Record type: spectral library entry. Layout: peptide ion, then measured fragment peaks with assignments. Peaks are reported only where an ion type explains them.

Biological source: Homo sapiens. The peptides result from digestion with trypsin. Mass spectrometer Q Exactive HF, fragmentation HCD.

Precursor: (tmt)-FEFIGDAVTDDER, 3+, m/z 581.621
112.087 74 imm R-NH3
120.081 548 imm F
143.118 78 int. IG-CO
158.092 142 y1-NH3
171.113 75 int. IG
173.128 451 int. VT-CO
175.119 499 y1
183.113 79 int. VT-H2O
199.071 110 int. TD-H2O
201.123 280 int. VT
217.082 78 int. TD
230.170 683 tag ion
244.092 72 int. GDA
286.151 100 y2-H2O
287.135 72 y2-NH3
304.161 860 y2
349.243 74 a1
377.238 183 b1
419.188 177 y3
478.285 170 a2
506.281 999 b2
534.215 125 y4
625.354 272 a3
635.262 327 y5
653.349 865 b3
734.331 162 y6
766.432 124 b4
805.372 103 y7
938.481 373 b6
977.418 84 y9
Certainty: secure

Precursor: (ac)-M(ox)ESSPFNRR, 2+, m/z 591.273
112.087 270 imm R-NH3
120.081 96 imm F
158.092 112 y1-NH3
162.058 90 a1
175.119 950 y1
185.092 81 int. SP
190.053 647 b1
217.133 147 int. PF-CO
245.128 89 int. PF
255.097 523 b2-CH4SO
331.219 67 y2
336.682 493 y5-NH3++
342.129 106 b3-CH4SO
345.195 484 y5++
359.171 118 int. PFN
380.198 83 y6-NH3++
388.711 228 y6++
428.236 185 y3-NH3
432.227 389 y7++
496.749 139 y8++
515.272 163 int. PFNR
559.273 839 prec-CH4SO++
575.305 305 y4-NH3
672.357 999 y5-NH3
689.384 143 y5
759.389 364 y6-NH3
846.421 408 y7-NH3
975.464 106 y8-NH3
Certainty: secure

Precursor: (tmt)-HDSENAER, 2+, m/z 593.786
110.072 162 imm H
112.087 104 imm R-NH3
158.092 256 y1-NH3
173.092 53 int. AE-CO
175.119 999 y1
186.087 55 int. NA
201.087 54 int. AE
230.170 932 tag ion
244.093 49 int. EN
287.135 64 y2-NH3
304.161 66 y2
339.234 195 a1
340.664 57 b4-H2O++
349.668 94 b4++
367.229 235 b1
375.198 96 y3
398.178 53 b5-NH3++
406.690 258 b5++
442.209 69 b6++
472.215 130 y4-NH3
482.256 529 b2
489.241 332 y4
569.287 125 b3
670.336 109 a4
687.305 60 y6-H2O
688.289 56 y6-NH3
698.330 249 b4
705.316 879 y6
784.378 76 a5
803.317 73 y7-NH3
812.372 361 b5
820.342 343 y7
855.416 102 a6
883.409 122 b6
1012.456 57 b7
Certainty: secure

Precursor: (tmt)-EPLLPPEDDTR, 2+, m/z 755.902
112.087 55 imm R-NH3
158.092 117 y1-NH3
175.119 334 y1
183.149 118 int. PL-CO
195.113 51 int. PP
211.144 91 int. PL
230.170 776 tag ion
259.140 71 y2-NH3
276.166 999 y2
324.155 48 int. PPE
331.217 408 a1
359.212 517 b1
391.193 131 y3
439.182 91 int. PPED
456.265 168 b2
457.156 74 int. PEDD
506.220 46 y4
541.354 183 a3
554.209 159 int. PPEDD
569.349 421 b3
654.438 149 a4
682.433 241 b4
732.315 50 y6
812.342 67 y7-NH3
829.368 276 y7
1152.589 274 y10
Certainty: secure

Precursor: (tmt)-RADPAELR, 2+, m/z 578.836
112.087 63 imm R-NH3
141.102 29 int. PA-CO
158.092 145 y1-NH3
169.097 81 int. PA
175.119 488 y1
230.170 262 tag ion
271.176 100 y2-NH3
288.203 652 y2
298.140 164 int. PAE
370.716 29 b5++
386.271 129 b1
411.223 49 int. PAEL
429.314 34 a2
435.237 73 b6++
440.282 46 b2-NH3
457.308 60 b2
555.309 507 b3-NH3
567.324 27 y5-H2O
568.309 83 y5-NH3
570.322 139 prec-NH3++
572.335 745 b3
585.335 999 y5
652.361 24 b4-NH3
712.430 34 a5
723.398 77 b5-NH3
740.426 38 b5
771.399 29 y7
841.472 148 a6
852.441 88 b6-NH3
869.467 151 b6
Certainty: secure